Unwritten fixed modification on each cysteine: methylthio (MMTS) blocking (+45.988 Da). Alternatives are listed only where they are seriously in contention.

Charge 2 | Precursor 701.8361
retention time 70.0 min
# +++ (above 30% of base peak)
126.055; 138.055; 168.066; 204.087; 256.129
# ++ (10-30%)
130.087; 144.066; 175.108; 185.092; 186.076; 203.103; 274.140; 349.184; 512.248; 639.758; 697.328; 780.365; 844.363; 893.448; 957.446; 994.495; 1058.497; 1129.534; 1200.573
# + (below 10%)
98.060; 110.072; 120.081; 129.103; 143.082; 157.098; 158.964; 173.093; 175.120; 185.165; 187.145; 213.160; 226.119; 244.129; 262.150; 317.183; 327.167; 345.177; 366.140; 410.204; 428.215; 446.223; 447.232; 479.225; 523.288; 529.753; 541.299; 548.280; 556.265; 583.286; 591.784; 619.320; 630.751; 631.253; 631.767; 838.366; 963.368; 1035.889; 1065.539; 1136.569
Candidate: TTAATLM[+15.9949]NAYSSR
Chance of being right: 99%
Formula: C57H95N17O22S | Monoisotopic mass: 1401.6558 Da | Precursor error: +1.3 ppm | Matched intensity: 48% | Bonds covered: 11 of 12 | Protein match: Kinesin-like protein KIF11 (KIF11, P52732) | Measured neutral mass: 1401.658 Da | Stretches of unproven order: none
Peaks accounted for: y1 +R 175.120; y2 +S 262.150; y3 +S 349.184; y4 +Y 512.248; y5 +A 583.286; y6 +N 697.328; y7 +M[+15.9949] 844.363; y8 +L 957.446; y8++ 479.225; y9 +T 1058.497; y9++ 529.753; y10 +A 1129.534; y11 +A 1200.573; b2 +TT 203.103; b3 +A 274.140; b4 +A 345.177; b5 +T 446.223; y7-CH4SO 780.365; y8-CH4SO 893.448; y9-CH4SO 994.495; y10-CH4SO 1065.539; y10-H2O++ 556.265; y11-CH4SO 1136.569; y11-H2O++ 591.784; b2-H2O 185.092; b3-H2O 256.129; b4-H2O 327.167; b5-H2O 428.215; b6-H2O 541.299; a2 175.108; a4 317.183; internal-TAA-H2O 226.119; internal-TAA 244.129

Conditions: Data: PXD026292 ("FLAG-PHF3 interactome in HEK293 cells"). The sample analysed here came from Homo sapiens. Recorded for this sample: strain: HEK293T; material: cells (anti-FLAG immunoprecipitate); treatment: empty vector control; time: 48 h after transfection; extract: glycine eluate, trypsin digest. Enzymatic digestion was performed using trypsin. Spectra were acquired by HCD fragmentation; the instrument was Q Exactive.